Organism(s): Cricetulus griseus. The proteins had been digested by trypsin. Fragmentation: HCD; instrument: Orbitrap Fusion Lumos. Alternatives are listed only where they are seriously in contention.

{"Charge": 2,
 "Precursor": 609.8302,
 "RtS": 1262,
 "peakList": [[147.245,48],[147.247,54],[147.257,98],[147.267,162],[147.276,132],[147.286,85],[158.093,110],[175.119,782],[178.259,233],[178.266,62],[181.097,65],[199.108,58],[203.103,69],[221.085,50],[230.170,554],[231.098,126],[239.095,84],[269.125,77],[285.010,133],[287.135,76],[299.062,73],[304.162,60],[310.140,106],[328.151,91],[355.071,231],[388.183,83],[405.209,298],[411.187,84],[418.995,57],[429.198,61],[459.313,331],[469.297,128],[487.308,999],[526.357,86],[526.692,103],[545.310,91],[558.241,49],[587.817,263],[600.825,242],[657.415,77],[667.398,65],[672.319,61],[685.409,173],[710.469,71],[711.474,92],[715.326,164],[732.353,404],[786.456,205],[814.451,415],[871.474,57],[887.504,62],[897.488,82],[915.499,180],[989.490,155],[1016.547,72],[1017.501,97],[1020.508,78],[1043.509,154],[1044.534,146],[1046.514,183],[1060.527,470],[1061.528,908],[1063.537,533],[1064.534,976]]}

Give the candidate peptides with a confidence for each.
[+42.0106]-SK[+229.1629]PTETER (0.99)

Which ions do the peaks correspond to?
y1	175.119
y2	304.162
y3	405.209
y6	732.353
y7++	545.310
b2	487.308
b4	685.409
b5	814.451
b6	915.499
b7	1044.534
y1-NH3	158.093
y2-NH3	287.135
y3-NH3	388.183
y6-NH3	715.326
b2-H2O	469.297
b4-H2O	667.398
b6-H2O	897.488
a2	459.313
a4	657.415
a5	786.456
a6	887.504
a7	1016.547
prec-H2O++	600.825
internal PTE-H2O	310.140
internal PTE	328.151
internal PTET	429.198
internal PTETE	558.241
intact tag	230.170

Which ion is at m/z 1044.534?
The ion observed at m/z 1044.534 is b7. It represents the first 7 residues (SKPTETE), charge 1+.

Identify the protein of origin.
Protein S100 (H671_1g3381, A0A061II04), residues 2 to 9 (other genes whose proteins hold it: 1).

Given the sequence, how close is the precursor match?
The m/z should be 609.8300 in theory, so the error is +0.3 ppm.